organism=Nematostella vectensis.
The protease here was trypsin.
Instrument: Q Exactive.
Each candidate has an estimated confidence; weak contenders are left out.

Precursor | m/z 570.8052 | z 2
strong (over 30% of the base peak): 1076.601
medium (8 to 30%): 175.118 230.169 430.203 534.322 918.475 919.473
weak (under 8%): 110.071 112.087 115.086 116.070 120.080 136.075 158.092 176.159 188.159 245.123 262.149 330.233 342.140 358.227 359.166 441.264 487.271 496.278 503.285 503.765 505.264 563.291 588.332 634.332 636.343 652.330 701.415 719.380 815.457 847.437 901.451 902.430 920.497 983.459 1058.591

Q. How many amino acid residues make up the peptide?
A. Residue count: 7.

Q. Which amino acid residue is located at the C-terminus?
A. The residue is arginine (R).

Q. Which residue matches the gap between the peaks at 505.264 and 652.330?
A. A gap of 147.066 fits phenylalanine (F), residue mass 147.068.

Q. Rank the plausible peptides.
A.
- [+229.1629]-QM[+15.9949]FLNSR, 99%

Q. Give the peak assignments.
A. 112.087 = imm R-NH3; 120.080 = imm F; 158.092 = y1-NH3; 175.118 = y1; 230.169 = cleaved tag; 245.123 = y2-NH3; 262.149 = y2; 330.233 = a1; 358.227 = b1; 359.166 = y3-NH3; 441.264 = b2-CH4SO; 505.264 = b2; 588.332 = b3-CH4SO; 636.343 = y5; 652.330 = b3; 701.415 = b4-CH4SO; 719.380 = y6-CH4SO; 815.457 = b5-CH4SO

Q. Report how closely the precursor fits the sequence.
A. Error -0.2 ppm vs. calculated m/z 570.8053.

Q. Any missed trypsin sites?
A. No, none.